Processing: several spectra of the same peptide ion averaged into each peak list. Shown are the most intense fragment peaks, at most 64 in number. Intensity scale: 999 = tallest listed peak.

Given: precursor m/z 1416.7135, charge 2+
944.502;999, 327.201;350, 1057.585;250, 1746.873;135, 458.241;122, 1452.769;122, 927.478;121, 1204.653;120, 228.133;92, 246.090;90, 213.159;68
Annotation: {"y9": 944.502, "y10": 1057.585, "y11": 1204.653, "y13": 1452.769, "y15": 1746.873, "b2": 213.159, "b3": 327.201, "b4": 458.241, "y9-NH3": 927.478, "LN internal": 228.133, "NM internal": 246.090}
Putative IDs:
1. VLNMVDLSDVYMTFFLPTEQAGTLK - fairly confident
Mods: none
Chemical formula: C129H202N28O39S2
Theoretical neutral mass: 2831.4125 Da
Explained intensity: 100%
Bonds covered: 8 of 24
Protein match: Uncharacterized protein YhiI (yhiI, P37626)
Organism: Escherichia coli
Residues whose order the peaks leave open: V1-L2, V5-V10, Y11-M12, T13-F14, P17-K25

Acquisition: In terms of species, the sample is from Escherichia coli. The fragmentation method was HCD.